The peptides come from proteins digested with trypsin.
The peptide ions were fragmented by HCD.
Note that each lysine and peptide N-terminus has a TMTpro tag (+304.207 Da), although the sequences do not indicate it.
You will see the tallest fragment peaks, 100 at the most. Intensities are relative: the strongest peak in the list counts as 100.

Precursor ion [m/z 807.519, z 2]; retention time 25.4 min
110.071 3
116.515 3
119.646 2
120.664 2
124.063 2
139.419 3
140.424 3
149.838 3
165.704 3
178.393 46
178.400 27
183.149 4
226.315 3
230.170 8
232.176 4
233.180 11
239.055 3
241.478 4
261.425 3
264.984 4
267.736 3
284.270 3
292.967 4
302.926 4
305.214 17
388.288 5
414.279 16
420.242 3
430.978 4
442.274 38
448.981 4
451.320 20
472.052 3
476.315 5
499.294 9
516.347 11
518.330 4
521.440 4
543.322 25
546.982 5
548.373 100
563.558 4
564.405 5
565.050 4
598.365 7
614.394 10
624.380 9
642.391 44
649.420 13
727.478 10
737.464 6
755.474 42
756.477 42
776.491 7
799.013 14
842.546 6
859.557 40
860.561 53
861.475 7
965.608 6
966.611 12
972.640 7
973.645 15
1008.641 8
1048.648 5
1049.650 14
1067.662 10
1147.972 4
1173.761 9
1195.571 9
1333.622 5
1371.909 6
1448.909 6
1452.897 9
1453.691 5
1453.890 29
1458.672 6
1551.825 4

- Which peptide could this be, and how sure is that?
  HTVLPLTPK (almost certain)

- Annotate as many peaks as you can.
  110.071 -> imm H | 305.214 -> intact tag | 414.279 -> a1 | 442.274 -> b1 | 451.320 -> y1 | 543.322 -> b2 | 548.373 -> y2 | 614.394 -> a3 | 624.380 -> b3-H2O | 642.391 -> b3 | 649.420 -> y3 | 727.478 -> a4 | 737.464 -> b4-H2O | 755.474 -> b4 | 859.557 -> y5 | 965.608 -> b6 | 972.640 -> y6 | 1048.648 -> b7-H2O